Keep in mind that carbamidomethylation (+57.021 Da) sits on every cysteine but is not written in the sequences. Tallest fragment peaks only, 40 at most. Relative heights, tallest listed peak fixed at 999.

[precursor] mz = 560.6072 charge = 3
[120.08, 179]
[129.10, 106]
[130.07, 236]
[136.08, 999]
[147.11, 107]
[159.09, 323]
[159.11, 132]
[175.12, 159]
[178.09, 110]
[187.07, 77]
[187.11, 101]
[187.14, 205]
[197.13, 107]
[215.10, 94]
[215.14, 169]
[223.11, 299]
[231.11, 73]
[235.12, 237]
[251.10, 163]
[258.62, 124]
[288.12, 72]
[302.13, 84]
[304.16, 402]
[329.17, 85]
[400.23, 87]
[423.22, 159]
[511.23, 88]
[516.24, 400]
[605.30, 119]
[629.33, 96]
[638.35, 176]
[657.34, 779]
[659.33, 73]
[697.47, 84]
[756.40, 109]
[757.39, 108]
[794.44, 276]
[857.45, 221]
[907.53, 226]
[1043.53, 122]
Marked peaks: {"F immonium": 120.08, "y(1)-H2O": 129.10, "Y immonium": 136.08, "y(1)": 147.11, "W immonium": 159.09, "int. SV-CO": 159.11, "int. DA": 187.07, "int. SV": 187.11, "int. VP": 197.13, "int. VD": 215.10, "a(2)": 223.11, "int. PH": 235.12, "b(2)": 251.10, "int. DAT": 288.12, "int. SVD": 302.13, "y(5) 2+": 329.17, "y(3)": 423.22, "int. PHFE": 511.23, "y(5)": 657.34, "y(6)": 756.40, "y(7)": 857.45, "y(8)": 1043.53}
Match: YSVDATWTVPHFEK (confidence 99%)
Modified residues: none
Formula: C79H110N18O23
Theoretical neutral mass: 1678.7991 Da
Backbone bonds with an ion: 7 of 13
From protein: Spermatogenesis-associated protein 20-like TRX domain-containing protein (FRAAL6208, Q0RCJ3)
Taxon: Frankia alni
Precursor neutral mass: 1678.800 Da
Order taken from the database: Y1-S2, V3-T6, P10-H11, F12-E13

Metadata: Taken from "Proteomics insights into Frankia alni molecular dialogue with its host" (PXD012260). organism=Frankia alni ACN14a. Digest: trypsin. The mass spectrometer was Q Exactive.